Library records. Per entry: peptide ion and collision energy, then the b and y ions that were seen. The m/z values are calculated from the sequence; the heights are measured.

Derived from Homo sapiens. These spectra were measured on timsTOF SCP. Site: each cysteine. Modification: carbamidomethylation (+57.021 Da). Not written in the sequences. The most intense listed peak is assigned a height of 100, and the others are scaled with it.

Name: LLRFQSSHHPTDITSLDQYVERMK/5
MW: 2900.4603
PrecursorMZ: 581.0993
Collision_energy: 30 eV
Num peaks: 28
278.15 17 y2
329.71 14 b5++
383.28 16 b3
413.22 12 y6++
434.25 29 y3
477.25 27 y7++
485.27 24 b8++
530.34 17 b4
534.76 23 y8++
553.80 22 b9++
563.30 49 y4
634.82 31 y10++
652.85 20 b11++
658.40 22 b5
662.37 34 y5
685.34 29 y11++
710.36 100 b12++
766.90 19 b13++
799.40 11 y13++
817.43 14 b14++
825.43 34 y6
832.47 10 b7
860.94 16 b15++
953.49 24 y7
969.53 4 b8
975.00 20 b17++
1068.51 11 y8
1106.59 13 b9

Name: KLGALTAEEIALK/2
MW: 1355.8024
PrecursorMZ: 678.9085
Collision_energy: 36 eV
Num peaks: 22
242.19 67 b2
260.20 51 y2
299.21 30 b3
331.23 33 y3
370.24 73 b4
444.32 79 y4
483.33 43 b5
573.36 23 y5
584.38 33 b6
655.41 36 b7
702.40 62 y6
773.44 62 y7
784.46 48 b8
874.49 29 y8
913.50 100 b9
987.57 20 y9
1026.58 56 b10
1058.61 22 y10
1097.62 51 b11
1115.63 14 y11
1210.70 16 b12
1228.71 38 y12

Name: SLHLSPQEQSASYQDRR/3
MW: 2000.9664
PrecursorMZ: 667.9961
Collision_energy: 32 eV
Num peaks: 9
338.18 46 b3
451.27 30 b4
538.30 38 b5
635.35 100 b6
732.84 51 y12++
776.36 37 y13++
824.40 53 y6
832.90 51 y14++
901.43 47 y15++

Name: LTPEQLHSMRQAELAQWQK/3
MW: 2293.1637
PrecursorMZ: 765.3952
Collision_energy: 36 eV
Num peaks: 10
275.17 86 y2
441.23 75 b4
461.25 98 y3
660.35 52 y5
863.45 87 y14++
902.47 56 y7
917.47 81 b16++
927.48 83 y15++
992.00 100 y16++
1074.54 90 b18++

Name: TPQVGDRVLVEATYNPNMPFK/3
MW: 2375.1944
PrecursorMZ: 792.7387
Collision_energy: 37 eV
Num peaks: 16
294.18 42 y2
426.23 14 b4
427.23 44 b8++
483.77 90 b9++
533.31 73 b10++
556.27 82 y9++
597.83 82 b11++
633.35 62 b12++
683.87 100 b13++
733.37 25 y6
822.42 47 b15++
847.41 6 y7
1010.48 7 y8
1111.52 35 y9
1182.56 7 y10
1311.60 24 y11

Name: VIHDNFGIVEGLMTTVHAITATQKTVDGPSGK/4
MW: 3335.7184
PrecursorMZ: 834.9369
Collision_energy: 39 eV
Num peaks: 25
350.22 46 b3
388.22 32 y4
444.74 50 y9++
445.24 27 y5
448.73 87 b8++
465.25 54 b4
498.27 100 b9++
559.30 40 y11++
560.27 35 y6
562.79 20 b10++
579.29 40 b5
591.30 47 b11++
659.34 34 y7
760.38 47 y8
783.38 62 b7
805.93 62 y16++
896.46 23 b8
905.99 66 y18++
932.47 45 b17++
956.51 48 y19++
995.53 31 b9
1016.54 14 y10
1181.59 59 b11
1188.62 87 y12
1289.67 35 y13